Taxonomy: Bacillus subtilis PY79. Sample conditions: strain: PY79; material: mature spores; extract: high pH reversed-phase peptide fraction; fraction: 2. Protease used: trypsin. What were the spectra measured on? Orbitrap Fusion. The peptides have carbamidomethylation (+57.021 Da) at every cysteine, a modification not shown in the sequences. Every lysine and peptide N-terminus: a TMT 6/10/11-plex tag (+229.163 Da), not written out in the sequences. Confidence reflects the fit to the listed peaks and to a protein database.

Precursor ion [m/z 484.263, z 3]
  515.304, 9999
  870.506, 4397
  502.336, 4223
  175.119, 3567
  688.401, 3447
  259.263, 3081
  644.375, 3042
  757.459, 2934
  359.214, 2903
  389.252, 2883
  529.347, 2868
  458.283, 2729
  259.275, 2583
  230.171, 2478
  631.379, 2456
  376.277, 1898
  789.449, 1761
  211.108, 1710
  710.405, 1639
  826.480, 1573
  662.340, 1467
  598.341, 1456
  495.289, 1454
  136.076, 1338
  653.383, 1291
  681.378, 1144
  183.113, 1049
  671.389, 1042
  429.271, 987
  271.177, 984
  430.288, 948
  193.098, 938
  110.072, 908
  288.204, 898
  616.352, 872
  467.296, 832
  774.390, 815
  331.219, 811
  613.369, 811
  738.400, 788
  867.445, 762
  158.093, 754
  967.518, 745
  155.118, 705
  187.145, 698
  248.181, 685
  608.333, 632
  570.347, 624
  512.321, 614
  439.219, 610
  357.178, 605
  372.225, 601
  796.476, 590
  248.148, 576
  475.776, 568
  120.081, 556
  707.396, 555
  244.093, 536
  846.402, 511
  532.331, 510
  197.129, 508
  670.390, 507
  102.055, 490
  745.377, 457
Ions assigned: 175.12 y1, 288.20 y2, 389.25 y3, 502.34 y4, 631.38 y5, 688.40 y6, 789.45 y7, 359.21 b1, 458.28 b2, 515.30 b3, 662.34 b4, 158.09 y1-17, 271.18 y2-17, 372.23 y3-17, 613.37 y5-18, 670.39 y6-18, 598.34 b4-64, 745.38 b5-18, 331.22 a1, 430.29 a2, 102.06 imm(E), 230.17 intact tag
Proposed peptide: EVGM[Oxidation]TGEITLR, probability 99%
Modifications: oxidation on M4 | Formula: C58[13C]4H108N15[15N]O21S | Monoisotopic mass: 1449.7700 Da | Matched intensity: 48% | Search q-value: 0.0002 | Protein match: Lon protease 1 (lon1, P37945) | Protein positions: 698-708 | Stretches of unproven order: none